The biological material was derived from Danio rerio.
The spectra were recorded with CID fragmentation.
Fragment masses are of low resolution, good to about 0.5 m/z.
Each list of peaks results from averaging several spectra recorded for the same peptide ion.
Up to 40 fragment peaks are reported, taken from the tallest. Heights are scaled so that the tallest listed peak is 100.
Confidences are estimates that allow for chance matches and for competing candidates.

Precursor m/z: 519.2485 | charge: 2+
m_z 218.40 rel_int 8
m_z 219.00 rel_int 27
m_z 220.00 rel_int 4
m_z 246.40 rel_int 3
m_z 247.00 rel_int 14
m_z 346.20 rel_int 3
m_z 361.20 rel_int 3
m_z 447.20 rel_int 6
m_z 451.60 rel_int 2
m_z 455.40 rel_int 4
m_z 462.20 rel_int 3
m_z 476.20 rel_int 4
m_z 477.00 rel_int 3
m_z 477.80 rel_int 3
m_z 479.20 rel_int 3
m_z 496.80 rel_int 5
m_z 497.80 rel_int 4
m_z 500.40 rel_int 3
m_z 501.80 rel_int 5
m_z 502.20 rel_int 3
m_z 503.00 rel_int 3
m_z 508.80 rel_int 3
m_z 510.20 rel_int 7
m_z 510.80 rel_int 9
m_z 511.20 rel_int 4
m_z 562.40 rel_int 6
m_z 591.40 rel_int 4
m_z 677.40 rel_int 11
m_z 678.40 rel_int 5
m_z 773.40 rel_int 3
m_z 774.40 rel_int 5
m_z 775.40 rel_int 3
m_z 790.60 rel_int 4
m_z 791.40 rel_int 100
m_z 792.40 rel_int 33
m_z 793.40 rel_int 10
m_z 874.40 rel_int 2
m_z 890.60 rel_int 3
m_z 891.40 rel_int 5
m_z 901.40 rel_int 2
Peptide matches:
#1 FVNDDTAQK	very strong
Mods: none
Molecular formula: C44H68N12O17
Intensity explained: 70%
Explained peaks: [(791.40, "y7"), (792.40, "y7 iso1"), (219.00, "a2"), (247.00, "b2"), (677.40, "y6"), (562.40, "y5"), (447.20, "y4"), (774.40, "y7-NH3"), (891.40, "b8"), (678.40, "y6 iso1"), (476.20, "b4"), (591.40, "b5"), (361.20, "b3"), (346.20, "y3"), (773.40, "y7-H2O"), (775.40, "y7-NH3 iso1"), (874.40, "b8-NH3")]